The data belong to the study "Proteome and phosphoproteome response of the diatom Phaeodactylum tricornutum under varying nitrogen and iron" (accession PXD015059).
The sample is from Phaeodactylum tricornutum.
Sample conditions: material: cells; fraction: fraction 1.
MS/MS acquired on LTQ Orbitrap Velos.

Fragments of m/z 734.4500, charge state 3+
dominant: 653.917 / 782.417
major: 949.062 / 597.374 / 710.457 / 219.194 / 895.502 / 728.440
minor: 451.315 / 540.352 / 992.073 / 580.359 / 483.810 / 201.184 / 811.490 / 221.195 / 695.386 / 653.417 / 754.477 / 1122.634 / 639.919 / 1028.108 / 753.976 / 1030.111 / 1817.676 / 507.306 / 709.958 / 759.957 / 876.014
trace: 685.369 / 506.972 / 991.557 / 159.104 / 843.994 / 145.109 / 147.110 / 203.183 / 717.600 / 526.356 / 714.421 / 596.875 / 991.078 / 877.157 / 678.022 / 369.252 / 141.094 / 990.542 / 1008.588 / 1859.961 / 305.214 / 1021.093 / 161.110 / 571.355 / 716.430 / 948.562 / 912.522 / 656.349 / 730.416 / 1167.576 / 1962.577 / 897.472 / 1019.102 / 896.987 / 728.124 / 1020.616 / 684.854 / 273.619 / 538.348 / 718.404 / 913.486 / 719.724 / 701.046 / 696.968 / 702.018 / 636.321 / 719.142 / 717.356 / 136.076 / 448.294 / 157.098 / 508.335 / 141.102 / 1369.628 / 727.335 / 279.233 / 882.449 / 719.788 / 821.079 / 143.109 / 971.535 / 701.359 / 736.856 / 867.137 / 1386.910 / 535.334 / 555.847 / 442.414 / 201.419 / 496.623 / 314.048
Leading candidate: (+304.21)-K(+304.21)GTAINLISDEK(+304.21)
Conf.: 99%
Modifications: an iTRAQ 8-plex tag on the N-terminus, an iTRAQ 8-plex tag on K1 and an iTRAQ 8-plex tag on K12; Precursor mass error: +3.9 ppm; Share of listed intensity explained: 48%; Bond coverage: 9 of 11; Observed mass: 2200.328 Da; Residues whose order the peaks leave open: K1-T3
Assignments:
b7^2+: 653.917
y4: 782.417
b6^2+: 597.374
b8^2+: 710.457
y5: 895.502
precursor-18^3+: 728.440
y1: 451.315
b5^2+: 540.352
y2: 580.359
b4^2+: 483.810
b10^2+: 811.490
y3: 695.386
b9^2+ M+1: 754.477
y7: 1122.634
b9^2+: 753.976
b11^2+: 876.014
y6-17: 991.557
y6: 1008.588
intact tag: 305.214
b3^2+: 448.294